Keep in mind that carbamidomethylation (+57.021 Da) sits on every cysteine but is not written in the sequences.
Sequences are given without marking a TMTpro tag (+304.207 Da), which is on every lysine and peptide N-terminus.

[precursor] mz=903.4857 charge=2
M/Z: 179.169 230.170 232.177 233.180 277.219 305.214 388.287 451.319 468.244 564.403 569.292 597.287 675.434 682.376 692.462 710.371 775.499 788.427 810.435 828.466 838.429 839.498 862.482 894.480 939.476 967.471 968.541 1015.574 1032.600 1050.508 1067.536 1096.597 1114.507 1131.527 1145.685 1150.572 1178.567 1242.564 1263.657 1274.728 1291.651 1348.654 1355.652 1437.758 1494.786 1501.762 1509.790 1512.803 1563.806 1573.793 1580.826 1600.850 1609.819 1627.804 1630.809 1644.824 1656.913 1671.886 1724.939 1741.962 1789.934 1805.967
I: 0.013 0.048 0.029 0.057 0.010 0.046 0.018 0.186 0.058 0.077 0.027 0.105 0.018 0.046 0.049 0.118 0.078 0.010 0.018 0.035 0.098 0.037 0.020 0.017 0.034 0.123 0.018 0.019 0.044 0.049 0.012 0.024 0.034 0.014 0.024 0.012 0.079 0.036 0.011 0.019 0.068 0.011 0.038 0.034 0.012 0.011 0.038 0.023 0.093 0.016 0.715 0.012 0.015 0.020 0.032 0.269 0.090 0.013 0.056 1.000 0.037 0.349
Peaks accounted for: 305.214 -> whole tag, 451.319 -> y1, 468.244 -> b1, 564.403 -> y2, 569.292 -> a2, 597.287 -> b2, 675.434 -> y3-NH3, 682.376 -> a3, 692.462 -> y3, 710.371 -> b3, 775.499 -> y4-CH4SO, 810.435 -> a4, 838.429 -> b4, 839.498 -> y4, 894.480 -> prec-H2O++, 939.476 -> a5, 967.471 -> b5, 968.541 -> y5, 1032.600 -> y6-CH4SO, 1050.508 -> b6-CH4SO, 1096.597 -> y6, 1114.507 -> b6, 1145.685 -> y7-CH4SO, 1178.567 -> b7-CH4SO, 1242.564 -> b7, 1274.728 -> y8-CH4SO, 1291.651 -> b8-CH4SO, 1355.652 -> b8, 1805.967 -> prec
Likeliest peptide: M[Dioxidation]EIQEM[Oxidation]QLK
Certainty: 0.75
Lower-ranked matches: M[Dioxidation]ELQEM[Oxidation]QLK [0.15]
Observed mass: 1804.957 Da

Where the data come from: The sample under study is from Python bivittatus. Conditions of this sample: material: heart ventricle tissue; mixed: pooled feeding timepoints (TMT multiplex). Digestion enzyme: trypsin. The measurements were made on Q Exactive HF-X. Charge deconvolution was applied to those fragments whose charge was readable.